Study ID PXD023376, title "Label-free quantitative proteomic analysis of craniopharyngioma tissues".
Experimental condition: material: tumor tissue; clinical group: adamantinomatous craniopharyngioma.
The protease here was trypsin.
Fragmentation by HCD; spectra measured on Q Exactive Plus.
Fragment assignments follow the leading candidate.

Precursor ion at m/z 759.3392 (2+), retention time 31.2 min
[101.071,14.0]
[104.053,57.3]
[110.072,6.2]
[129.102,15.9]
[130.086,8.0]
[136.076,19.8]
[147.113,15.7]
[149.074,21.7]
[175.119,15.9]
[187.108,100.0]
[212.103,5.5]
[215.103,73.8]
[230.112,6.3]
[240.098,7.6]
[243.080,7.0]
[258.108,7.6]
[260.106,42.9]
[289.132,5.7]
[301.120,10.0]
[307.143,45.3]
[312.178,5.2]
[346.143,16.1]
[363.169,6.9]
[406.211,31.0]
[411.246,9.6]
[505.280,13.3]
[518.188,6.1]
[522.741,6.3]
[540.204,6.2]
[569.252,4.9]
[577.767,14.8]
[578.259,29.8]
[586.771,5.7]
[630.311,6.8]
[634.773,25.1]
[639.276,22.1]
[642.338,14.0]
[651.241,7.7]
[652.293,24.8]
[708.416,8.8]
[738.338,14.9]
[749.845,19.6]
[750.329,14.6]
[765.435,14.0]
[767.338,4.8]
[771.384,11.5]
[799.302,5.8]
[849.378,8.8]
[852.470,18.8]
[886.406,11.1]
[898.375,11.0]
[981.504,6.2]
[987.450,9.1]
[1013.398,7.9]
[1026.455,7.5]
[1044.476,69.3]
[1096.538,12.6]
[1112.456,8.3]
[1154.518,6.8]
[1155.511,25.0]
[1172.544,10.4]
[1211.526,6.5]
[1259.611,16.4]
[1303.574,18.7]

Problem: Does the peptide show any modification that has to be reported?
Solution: Yes. What should be reported: carbamidomethylation on C12.

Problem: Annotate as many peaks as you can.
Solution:
101.071: immonium Q
104.053: immonium M
110.072: immonium H
129.102: y1-18
130.086: y1-17
147.113: y1
187.108: a2
215.103: b2
260.106: MQ internal
289.132: y2-18
307.143: y2
346.143: b3
406.211: y3
505.280: y4
522.741: y9(2+)
577.767: y10-18(2+)
578.259: y10-17(2+)
586.771: y10(2+)
642.338: y5
652.293: y11(2+)
750.329: precursor-18(2+)
771.384: y6
886.406: y7
987.450: y8
1013.398: b9
1044.476: y9
1112.456: b10
1154.518: y10-18
1155.511: y10-17
1172.544: y10
1211.526: b11
1303.574: y11

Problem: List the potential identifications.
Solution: DVMQGTDEHVVC(cam)K
Confidence: confident, 99%
Further peaks fit a co-eluting peptide: QEYDESGPSIVHR/2 at m/z 758.85, with y1 175.119, b2 258.108, y2 312.178, y3 411.246, y6 708.416, y7 765.435, y8 852.470, y9 981.504, y10 1096.538